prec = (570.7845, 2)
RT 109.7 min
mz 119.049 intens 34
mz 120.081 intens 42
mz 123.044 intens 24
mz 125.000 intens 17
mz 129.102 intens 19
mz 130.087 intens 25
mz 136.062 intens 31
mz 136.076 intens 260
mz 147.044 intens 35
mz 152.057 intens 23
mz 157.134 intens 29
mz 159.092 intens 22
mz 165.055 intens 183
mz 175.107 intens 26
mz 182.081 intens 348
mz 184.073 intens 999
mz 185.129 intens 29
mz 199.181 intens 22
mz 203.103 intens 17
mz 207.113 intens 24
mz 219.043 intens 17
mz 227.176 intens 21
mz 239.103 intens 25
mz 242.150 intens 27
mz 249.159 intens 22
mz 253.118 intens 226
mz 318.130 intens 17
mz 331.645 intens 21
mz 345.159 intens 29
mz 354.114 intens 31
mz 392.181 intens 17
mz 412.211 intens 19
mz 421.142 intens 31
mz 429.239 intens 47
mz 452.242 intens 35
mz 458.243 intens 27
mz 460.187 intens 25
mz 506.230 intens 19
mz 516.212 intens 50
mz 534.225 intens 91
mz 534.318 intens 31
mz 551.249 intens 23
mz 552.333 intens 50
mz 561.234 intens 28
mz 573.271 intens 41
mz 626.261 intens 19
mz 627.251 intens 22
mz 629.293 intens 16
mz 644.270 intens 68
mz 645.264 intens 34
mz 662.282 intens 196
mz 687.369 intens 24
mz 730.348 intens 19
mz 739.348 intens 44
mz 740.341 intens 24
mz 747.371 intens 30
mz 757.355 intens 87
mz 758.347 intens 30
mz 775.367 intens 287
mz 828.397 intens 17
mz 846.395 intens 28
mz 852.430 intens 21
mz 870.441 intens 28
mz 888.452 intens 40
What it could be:
1. TTDCLQLLAY | low, 50%
2. TTDCLQILAY | low, 50%
The I/L forms fit the peaks equally well.
Precursor neutral mass: 1139.554 Da
Ions assigned (top candidate): Y immonium = 136.076, LA-CO internal = 157.134, a2 = 175.107, y1 = 182.081, LA internal = 185.129, LL-CO internal = 199.181, b2 = 203.103, DC internal = 219.043, LL internal = 227.176, LQ internal = 242.150, y2 = 253.118, b3 = 318.130, CLQ internal = 345.159, b4 = 421.142, CLQL internal = 458.243, DCLQ internal = 460.187, a5 = 506.230, b5-H2O = 516.212, b5 = 534.225, b6-H2O = 644.270, b6 = 662.282, a7 = 747.371, b7-H2O = 757.355, b7-NH3 = 758.347, b7 = 775.367, b8-H2O = 870.441, b8 = 888.452

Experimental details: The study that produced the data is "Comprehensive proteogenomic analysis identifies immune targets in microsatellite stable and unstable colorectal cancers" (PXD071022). The sample originates from Homo sapiens. Sample details: material: primary tumor tissue (rectum); clinical group: rectum adenocarcinoma; extract: HLA class I peptides (W6/32 immunoprecipitation). No protease step here; the peptides were measured undigested. What were the spectra measured on? Orbitrap Ascend.